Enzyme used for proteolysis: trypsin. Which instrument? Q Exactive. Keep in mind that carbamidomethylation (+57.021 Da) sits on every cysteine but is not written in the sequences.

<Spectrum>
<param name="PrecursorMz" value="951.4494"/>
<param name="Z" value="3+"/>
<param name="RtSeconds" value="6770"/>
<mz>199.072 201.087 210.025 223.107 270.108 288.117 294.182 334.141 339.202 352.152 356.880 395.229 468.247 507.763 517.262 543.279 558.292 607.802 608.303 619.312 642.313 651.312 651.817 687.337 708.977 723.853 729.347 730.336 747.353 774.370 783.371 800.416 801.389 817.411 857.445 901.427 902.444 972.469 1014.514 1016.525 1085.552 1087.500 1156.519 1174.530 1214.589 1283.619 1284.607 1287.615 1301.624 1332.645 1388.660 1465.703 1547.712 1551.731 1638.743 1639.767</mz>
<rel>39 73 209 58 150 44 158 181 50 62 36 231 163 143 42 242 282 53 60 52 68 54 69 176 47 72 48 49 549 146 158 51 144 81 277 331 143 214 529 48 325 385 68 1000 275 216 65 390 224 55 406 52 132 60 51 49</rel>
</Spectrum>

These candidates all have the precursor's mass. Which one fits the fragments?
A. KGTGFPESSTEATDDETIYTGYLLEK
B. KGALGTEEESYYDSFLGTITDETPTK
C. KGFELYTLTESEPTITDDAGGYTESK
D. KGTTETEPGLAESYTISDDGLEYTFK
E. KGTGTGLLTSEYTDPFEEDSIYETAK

Best fit: D
Ion types: b and y; matched: 0 for A, 0 for B, 0 for C, 25 for D and 0 for E.

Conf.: confident
Fragment matches: 201.087 -> internal-AE, 270.108 -> internal-AES-H2O, 288.117 -> internal-AES, 294.182 -> y2+, 334.141 -> internal-SYT-H2O, 339.202 -> internal-PGLA, 352.152 -> internal-SYT, 395.229 -> y3+, 468.247 -> internal-PGLAE, 507.763 -> b10++, 517.262 -> b5+, 543.279 -> b11++, 558.292 -> y4+, 607.802 -> b12++, 608.303 -> b12++ isotope, 642.313 -> b13-H2O++, 651.312 -> b13++, 651.817 -> b13++ isotope, 687.337 -> y5+, 723.853 -> b14-H2O++, 729.347 -> b7-H2O+, 730.336 -> b7-NH3+, 747.353 -> b7+, 774.370 -> b15-H2O++, 783.371 -> b15++, 800.416 -> y6+, 857.445 -> y7+, 901.427 -> b9+, 972.469 -> y8+, 1014.514 -> b10+, 1085.552 -> b11+, 1087.500 -> y9+, 1156.519 -> y10-H2O+, 1174.530 -> y10+, 1214.589 -> b12+, 1283.619 -> b13-H2O+, 1284.607 -> b13-NH3+, 1287.615 -> y11+, 1301.624 -> b13+, 1388.660 -> y12+, 1547.712 -> b15-H2O+, 1551.731 -> y13+, 1638.743 -> y14+